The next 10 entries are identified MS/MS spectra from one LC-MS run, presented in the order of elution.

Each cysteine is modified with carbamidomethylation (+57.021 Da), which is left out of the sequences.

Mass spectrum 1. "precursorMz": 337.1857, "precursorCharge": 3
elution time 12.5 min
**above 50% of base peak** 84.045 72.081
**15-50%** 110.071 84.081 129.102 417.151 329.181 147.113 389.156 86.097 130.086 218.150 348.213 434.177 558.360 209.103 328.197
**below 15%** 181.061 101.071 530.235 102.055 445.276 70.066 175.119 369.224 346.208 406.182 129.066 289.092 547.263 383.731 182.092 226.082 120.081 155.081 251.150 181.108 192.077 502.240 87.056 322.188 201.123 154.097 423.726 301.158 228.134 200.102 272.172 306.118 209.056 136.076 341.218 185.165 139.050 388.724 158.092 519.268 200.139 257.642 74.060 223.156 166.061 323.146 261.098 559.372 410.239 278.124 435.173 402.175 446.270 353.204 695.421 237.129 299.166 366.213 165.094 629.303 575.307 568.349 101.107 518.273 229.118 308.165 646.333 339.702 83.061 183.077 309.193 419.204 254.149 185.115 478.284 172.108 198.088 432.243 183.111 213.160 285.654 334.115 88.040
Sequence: ENAHLVQAK
ID confidence: 0.99
Precursor mass error: +0.0 ppm
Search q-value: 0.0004
Protein match: glutamate dehydrogenase [NAD(P)(+)] (MEDL_31120, A0A8S3SAR2)
What each peak is:
y1: 147.113
y1 2+: 74.060
y2: 218.150
y3: 346.208
y4: 445.276
y5: 558.360
y6: 695.421
y6 2+: 348.213
y7 2+: 383.731
y1-H2O: 129.102
y1-NH3: 130.086
y2-H2O: 200.139
y2-NH3: 201.123
y3-H2O: 328.197
y3-NH3: 329.181
y3-NH3 2+: 165.094
y6-NH3 2+: 339.702
y8-NH3 2+: 432.243
b2-H2O: 226.082
b4-H2O: 434.177
b5-H2O: 547.263
b6-H2O: 646.333
a1: 102.055
internal-AHL: 322.188
internal-NAH: 323.146
internal-LVQ: 341.218
V immonium: 72.081
E-H2O immonium: 84.045
K-NH3 immonium: 84.081
L/I immonium: 86.097
N immonium: 87.056
Q immonium: 101.071
K immonium: 101.107
H immonium: 110.071

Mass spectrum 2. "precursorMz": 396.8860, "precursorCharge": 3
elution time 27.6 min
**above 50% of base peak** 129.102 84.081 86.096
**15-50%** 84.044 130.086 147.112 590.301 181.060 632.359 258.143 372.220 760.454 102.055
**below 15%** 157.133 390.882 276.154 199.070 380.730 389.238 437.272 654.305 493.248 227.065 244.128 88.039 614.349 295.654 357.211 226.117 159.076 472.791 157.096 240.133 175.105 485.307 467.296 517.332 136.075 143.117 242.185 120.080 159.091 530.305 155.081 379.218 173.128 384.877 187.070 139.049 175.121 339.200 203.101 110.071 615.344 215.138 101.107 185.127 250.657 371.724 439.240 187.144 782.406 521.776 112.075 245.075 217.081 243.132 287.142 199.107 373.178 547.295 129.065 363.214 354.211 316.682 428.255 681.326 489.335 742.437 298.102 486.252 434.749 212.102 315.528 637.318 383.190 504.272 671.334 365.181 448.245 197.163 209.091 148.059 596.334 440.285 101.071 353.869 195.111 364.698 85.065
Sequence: EDALKDKIEK
ID confidence: 0.99
Precursor mass error: -3.0 ppm
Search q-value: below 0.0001
Protein match: HSP90B (MEDL_30224, A0A8S3SEB5)
What each peak is:
y1: 147.112
y2: 276.154
y3: 389.238
y4: 517.332
y5: 632.359
y5 2+: 316.682
y6: 760.454
y6 2+: 380.730
y7 2+: 437.272
y8 2+: 472.791
y8 3+: 315.528
y9 2+: 530.305
y9 3+: 353.869
b2: 245.075
b9 2+: 521.776
y1-H2O: 129.102
y1-NH3: 130.086
y2-H2O: 258.143
y4-NH3 2+: 250.657
y5-H2O: 614.349
y6-H2O: 742.437
y6-H2O 2+: 371.724
b2-H2O: 227.065
b3-H2O: 298.102
b6-H2O: 654.305
b7-H2O: 782.406
b8-H2O 2+: 448.245
a1: 102.055
a2: 217.081
prec-H2O 3+: 390.882
internal-LKD: 357.211
internal-KDK: 372.220
internal-LKDK: 485.307
internal-DKIE: 486.252
E-H2O immonium: 84.044
K-NH3 immonium: 84.081
L/I immonium: 86.096
D immonium: 88.039
K immonium: 101.107

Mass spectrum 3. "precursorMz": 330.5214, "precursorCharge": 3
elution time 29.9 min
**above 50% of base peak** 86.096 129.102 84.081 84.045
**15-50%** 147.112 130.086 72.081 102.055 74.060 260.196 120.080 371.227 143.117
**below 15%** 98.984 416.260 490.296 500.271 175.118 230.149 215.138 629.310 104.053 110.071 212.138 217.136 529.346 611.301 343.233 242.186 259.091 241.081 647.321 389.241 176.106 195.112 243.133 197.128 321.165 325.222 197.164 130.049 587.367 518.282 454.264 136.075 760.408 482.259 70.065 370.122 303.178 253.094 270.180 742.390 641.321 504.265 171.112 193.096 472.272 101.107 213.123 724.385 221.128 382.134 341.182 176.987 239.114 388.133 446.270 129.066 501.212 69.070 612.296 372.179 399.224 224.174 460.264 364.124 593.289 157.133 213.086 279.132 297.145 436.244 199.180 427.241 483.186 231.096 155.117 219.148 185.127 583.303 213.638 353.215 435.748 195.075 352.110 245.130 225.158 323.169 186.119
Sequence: TKIEEELK
ID confidence: 0.99
Precursor mass error: -1.7 ppm
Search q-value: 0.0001
Protein match: 14-3-3 protein epsilon (MEDL_53474, A0A8S3UF93)
What each peak is:
y1: 147.112
y1 2+: 74.060
y2: 260.196
y3: 389.241
y4: 518.282
y5: 647.321
y6: 760.408
b2: 230.149
b3: 343.233
b4: 472.272
y1-H2O: 129.102
y1-NH3: 130.086
y2-H2O: 242.186
y3-H2O: 371.227
y3-H2O 2+: 186.119
y4-H2O: 500.271
y5-H2O: 629.310
y6-H2O: 742.390
y7-H2O 2+: 435.748
y7-NH3 2+: 436.244
b2-H2O: 212.138
b2-NH3: 213.123
b3-H2O: 325.222
b4-H2O: 454.264
b5-H2O: 583.303
internal-EEE-H2O: 370.122
internal-EEE: 388.133
E-H2O immonium: 84.045
K-NH3 immonium: 84.081
L/I immonium: 86.096
K immonium: 101.107
E immonium: 102.055

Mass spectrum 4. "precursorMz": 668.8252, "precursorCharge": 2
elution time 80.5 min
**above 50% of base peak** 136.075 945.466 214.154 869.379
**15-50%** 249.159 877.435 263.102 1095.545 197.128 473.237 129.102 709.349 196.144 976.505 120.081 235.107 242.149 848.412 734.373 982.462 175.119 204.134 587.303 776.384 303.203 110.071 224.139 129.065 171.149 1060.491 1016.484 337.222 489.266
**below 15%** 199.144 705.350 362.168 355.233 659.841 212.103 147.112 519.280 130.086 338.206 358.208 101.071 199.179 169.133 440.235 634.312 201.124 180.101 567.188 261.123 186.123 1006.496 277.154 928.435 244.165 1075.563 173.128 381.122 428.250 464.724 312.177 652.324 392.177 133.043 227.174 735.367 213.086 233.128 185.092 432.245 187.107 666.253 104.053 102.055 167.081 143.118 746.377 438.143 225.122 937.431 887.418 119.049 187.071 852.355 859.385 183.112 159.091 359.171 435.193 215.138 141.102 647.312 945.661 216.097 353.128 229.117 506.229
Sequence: YLDPNFFQHR
ID confidence: 0.99
Precursor mass error: -0.1 ppm
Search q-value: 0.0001
Protein match: Transmembrane 9 superfamily member (MEDL_48624, A0A8S3TRA1)
What each peak is:
y1: 175.119
y2: 312.177
y3: 440.235
y4: 587.303
y5: 734.373
y6: 848.412
y7: 945.466
y7 2+: 473.237
y8: 1060.491
b2: 277.154
b3: 392.177
y5-NH3 2+: 359.171
y7-NH3: 928.435
y7-NH3 2+: 464.724
a2: 249.159
Q immonium: 101.071
H immonium: 110.071
F immonium: 120.081
Y immonium: 136.075
Looks chimeric with: QILICGYGEVGK (2+, m/z 668.85): y1 147.112, y2 204.134, b2 242.149, y3 303.203, b3 355.233, y4 432.245, y5 489.266, y6 652.324, y7 709.349, y8 869.379, y9 982.462, y10 1095.545

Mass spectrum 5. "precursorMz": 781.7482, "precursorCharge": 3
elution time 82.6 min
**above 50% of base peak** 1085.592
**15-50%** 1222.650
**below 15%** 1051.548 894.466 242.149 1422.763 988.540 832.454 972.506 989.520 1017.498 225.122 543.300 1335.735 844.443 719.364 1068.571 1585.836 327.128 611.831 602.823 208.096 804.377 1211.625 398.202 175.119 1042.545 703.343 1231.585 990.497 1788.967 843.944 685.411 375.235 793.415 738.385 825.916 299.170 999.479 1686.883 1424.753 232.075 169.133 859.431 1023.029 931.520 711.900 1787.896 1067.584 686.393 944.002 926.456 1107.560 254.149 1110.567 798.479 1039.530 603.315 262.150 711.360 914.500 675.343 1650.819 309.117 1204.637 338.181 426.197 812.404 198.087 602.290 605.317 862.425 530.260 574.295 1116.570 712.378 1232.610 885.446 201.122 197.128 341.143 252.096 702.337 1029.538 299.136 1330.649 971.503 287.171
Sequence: LQGTGVTTYSLHPGVINTELSR
ID confidence: 0.99
Precursor mass error: -0.1 ppm
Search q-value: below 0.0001
Protein match: RDH12 (MEDL_23964, A0A8S3RU06)
What each peak is:
y1: 175.119
y2: 262.150
y3: 375.235
y5: 605.317
y6: 719.364
y7: 832.454
y8: 931.520
y9: 988.540
y10: 1085.592
y10 2+: 543.300
y11: 1222.650
y11 2+: 611.831
y12: 1335.735
y13: 1422.763
y14: 1585.836
y14 2+: 793.415
y15: 1686.883
y15 2+: 843.944
y16: 1787.896
y16 2+: 894.466
y17 2+: 944.002
y18 2+: 972.506
y19 2+: 1023.029
y20 2+: 1051.548
b2: 242.149
b3: 299.170
y6-NH3: 702.337
y8-NH3: 914.500
y9-NH3: 971.503
y10-H2O: 1067.584
y10-NH3: 1068.571
y11-H2O: 1204.637
y11-H2O 2+: 602.823
y11-NH3 2+: 603.315
y16-H2O 2+: 885.446
y20-H2O 2+: 1042.545
b2-NH3: 225.122
b10-H2O: 990.497
internal-VT: 201.122
internal-PGV: 254.149
internal-SLH: 338.181
y15 2+ iso1: 844.443

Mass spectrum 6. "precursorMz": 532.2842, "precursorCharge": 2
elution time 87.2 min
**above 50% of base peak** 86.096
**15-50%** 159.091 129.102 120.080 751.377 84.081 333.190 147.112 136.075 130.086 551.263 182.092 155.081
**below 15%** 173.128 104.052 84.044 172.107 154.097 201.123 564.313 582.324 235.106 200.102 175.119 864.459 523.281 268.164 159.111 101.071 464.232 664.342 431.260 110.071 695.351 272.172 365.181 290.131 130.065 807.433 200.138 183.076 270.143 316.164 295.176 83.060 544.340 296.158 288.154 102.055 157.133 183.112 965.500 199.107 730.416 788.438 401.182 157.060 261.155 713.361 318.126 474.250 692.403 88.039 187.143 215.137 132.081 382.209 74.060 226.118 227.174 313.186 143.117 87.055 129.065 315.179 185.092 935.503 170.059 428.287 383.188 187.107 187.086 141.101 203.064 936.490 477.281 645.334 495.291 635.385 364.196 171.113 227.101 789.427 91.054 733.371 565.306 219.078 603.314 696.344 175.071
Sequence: QAISLSMWK
ID confidence: 0.99
Precursor mass error: +0.6 ppm
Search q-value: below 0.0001
Protein match: Uncharacterized protein (MEDL_49604, A0A8S3U0Z4)
What each peak is:
y1: 147.112
y2: 333.190
y3: 464.232
y4: 551.263
y5: 664.342
y6: 751.377
y7: 864.459
y8: 935.503
b2: 200.102
b3: 313.186
y1-H2O: 129.102
y1-NH3: 130.086
y2-H2O: 315.179
y2-NH3: 316.164
y6-H2O: 733.371
b2-H2O: 182.092
b2-NH3: 183.076
b3-H2O: 295.176
b3-NH3: 296.158
b4-H2O: 382.209
b4-NH3: 383.188
b5-H2O: 495.291
b6-H2O: 582.324
b7-H2O: 713.361
a1: 101.071
a2: 172.107
prec-H2O 2+: 523.281
internal-IS-CO: 173.128
internal-IS-H2O: 183.112
internal-IS: 201.123
internal-SM: 219.078
internal-SLS-H2O: 270.143
internal-SLS: 288.154
internal-MW-CO: 290.131
internal-MW: 318.126
Q-NH3 immonium: 84.044
K-NH3 immonium: 84.081
L/I immonium: 86.096
M immonium: 104.052
W immonium: 159.091

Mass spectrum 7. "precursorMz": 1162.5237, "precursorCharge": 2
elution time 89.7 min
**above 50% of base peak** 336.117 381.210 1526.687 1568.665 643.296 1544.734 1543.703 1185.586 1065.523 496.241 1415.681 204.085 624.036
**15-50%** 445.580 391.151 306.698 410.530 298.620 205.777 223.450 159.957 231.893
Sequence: YGDMADKQETAQTEIFDYAK
ID confidence: 0.90
Precursor mass error: +0.6 ppm
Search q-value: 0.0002
Protein match: VWFA domain-containing protein (MEDL_41568, A0A8S3T3Z8)
What each peak is:
y3: 381.210
y4: 496.241
y10: 1185.586
y12: 1415.681
y13: 1543.703
b3: 336.117
b14: 1568.665
y13-NH3: 1526.687

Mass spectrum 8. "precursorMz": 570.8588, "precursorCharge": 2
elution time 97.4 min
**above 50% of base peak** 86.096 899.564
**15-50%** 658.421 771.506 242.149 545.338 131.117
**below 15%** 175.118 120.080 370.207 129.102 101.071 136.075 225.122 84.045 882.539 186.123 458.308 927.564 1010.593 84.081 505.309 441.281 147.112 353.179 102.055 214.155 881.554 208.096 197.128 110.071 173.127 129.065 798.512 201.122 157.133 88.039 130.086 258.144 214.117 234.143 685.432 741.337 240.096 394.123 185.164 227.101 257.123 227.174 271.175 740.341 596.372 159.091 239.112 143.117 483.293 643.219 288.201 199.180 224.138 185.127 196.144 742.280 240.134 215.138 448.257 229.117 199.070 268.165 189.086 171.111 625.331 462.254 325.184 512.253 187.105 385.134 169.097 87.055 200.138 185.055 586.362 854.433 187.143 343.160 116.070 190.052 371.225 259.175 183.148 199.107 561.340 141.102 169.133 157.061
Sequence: LQQILSGLLR
ID confidence: 0.99
Precursor mass error: +0.4 ppm
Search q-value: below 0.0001
Protein match: ADPGK (MEDL_43337, A0A8S3THE2)
What each peak is:
y1: 175.118
y2: 288.201
y4: 458.308
y5: 545.338
y6: 658.421
y7: 771.506
y8: 899.564
b2: 242.149
b3: 370.207
b4: 483.293
b5: 596.372
y2-NH3: 271.175
y4-NH3: 441.281
y8-H2O: 881.554
y8-NH3: 882.539
y9-NH3: 1010.593
y9-H2O 2+: 505.309
b2-H2O: 224.138
b2-NH3: 225.122
b3-NH3: 353.179
a2: 214.155
internal-GL-CO: 143.117
internal-GL: 171.111
internal-LS-CO: 173.127
internal-IL-CO: 199.180
internal-LS: 201.122
internal-IL: 227.174
internal-LSG-H2O: 240.134
internal-QQ: 257.123
internal-LSG: 258.144
internal-ILSG: 371.225
Q-NH3 immonium: 84.045
L/I immonium: 86.096
Q immonium: 101.071

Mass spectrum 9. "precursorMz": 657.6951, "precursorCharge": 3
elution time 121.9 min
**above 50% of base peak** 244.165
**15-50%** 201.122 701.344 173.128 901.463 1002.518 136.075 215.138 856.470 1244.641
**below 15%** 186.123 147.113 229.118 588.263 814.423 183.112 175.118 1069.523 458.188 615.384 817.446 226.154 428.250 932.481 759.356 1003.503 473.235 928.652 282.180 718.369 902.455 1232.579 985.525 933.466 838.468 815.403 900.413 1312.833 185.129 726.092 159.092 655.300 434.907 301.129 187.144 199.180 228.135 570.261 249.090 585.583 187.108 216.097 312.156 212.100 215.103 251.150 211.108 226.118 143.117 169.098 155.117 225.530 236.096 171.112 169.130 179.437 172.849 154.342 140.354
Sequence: VTVELGKEITSLLDNDPK
ID confidence: 0.99
Precursor mass error: +3.2 ppm
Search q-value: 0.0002
Protein match: PARP9 (MEDL_4745, A0A8S3PZ66)
What each peak is:
y1: 147.113
y2: 244.165
y4: 473.235
y5: 588.263
y6: 701.344
y7: 814.423
y8: 901.463
y9: 1002.518
y11: 1244.641
b2: 201.122
b8: 856.470
y2-H2O: 226.154
b2-H2O: 183.112
b3-H2O: 282.180
b8-H2O: 838.468
a2: 173.128
internal-LG-CO: 143.117
internal-LG: 171.112
internal-GK: 186.123
internal-IT-CO: 187.144
internal-VE-H2O: 211.108
internal-IT: 215.138
internal-VE: 229.118
internal-ELGK: 428.250
internal-LDND: 458.188

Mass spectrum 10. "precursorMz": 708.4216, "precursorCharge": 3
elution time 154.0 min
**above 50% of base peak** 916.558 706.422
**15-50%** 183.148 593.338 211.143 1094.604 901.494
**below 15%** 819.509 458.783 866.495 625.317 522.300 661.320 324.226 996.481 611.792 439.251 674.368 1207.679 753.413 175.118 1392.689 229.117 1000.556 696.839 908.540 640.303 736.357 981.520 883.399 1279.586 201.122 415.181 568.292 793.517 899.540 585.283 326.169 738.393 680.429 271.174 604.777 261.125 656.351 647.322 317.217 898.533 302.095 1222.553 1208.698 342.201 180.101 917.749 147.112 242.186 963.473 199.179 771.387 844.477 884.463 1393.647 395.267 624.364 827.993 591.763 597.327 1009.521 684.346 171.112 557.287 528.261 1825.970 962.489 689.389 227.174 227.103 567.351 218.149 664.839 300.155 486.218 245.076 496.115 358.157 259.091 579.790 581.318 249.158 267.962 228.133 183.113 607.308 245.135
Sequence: IDLKPILDEGIPILASFLR
ID confidence: 0.99
Precursor mass error: +1.3 ppm
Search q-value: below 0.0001
Protein match: CAND1 (MEDL_44298, A0A8S3TDR3)
What each peak is:
y1: 175.118
y4: 522.300
y5: 593.338
y6: 706.422
y7: 819.509
y8: 916.558
y8 2+: 458.783
b2: 229.117
b3: 342.201
b5: 567.351
b6: 680.429
b7: 793.517
b8: 908.540
b10: 1094.604
b11: 1207.679
y2-NH3: 271.174
y6-NH3: 689.389
y8-NH3: 899.540
a2: 201.122
internal-GI: 171.112
internal-PI-CO: 183.148
internal-IL-CO: 199.179
internal-PI: 211.143
internal-IL: 227.174
internal-LK: 242.186
internal-DE: 245.076
internal-EGI: 300.155
internal-DEG: 302.095
internal-PIL: 324.226
internal-LDE: 358.157
internal-LDEG: 415.181
internal-PILD: 439.251
internal-PILDE: 568.292
internal-PILDEG: 625.317

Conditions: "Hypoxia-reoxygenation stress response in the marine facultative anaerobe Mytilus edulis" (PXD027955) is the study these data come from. The sample was taken from Mytilus edulis. The study tests how isolated mitochondria of the blue mussel respond to acute hypoxia-reoxygenation stress (10 min anoxia then 15 min reoxygenation) compared with normoxic controls. Enriched mitochondrial phosphoproteins were analysed by label-free LC-MS/MS in five biological replicates per condition. Experimental condition: material: digestive gland mitochondria; extract: phosphoprotein enrichment; treatment: hypoxia-reoxygenation (10 min anoxia, 15 min reoxygenation). The protein sample was treated with trypsin for digestion. Acquired on Q Exactive.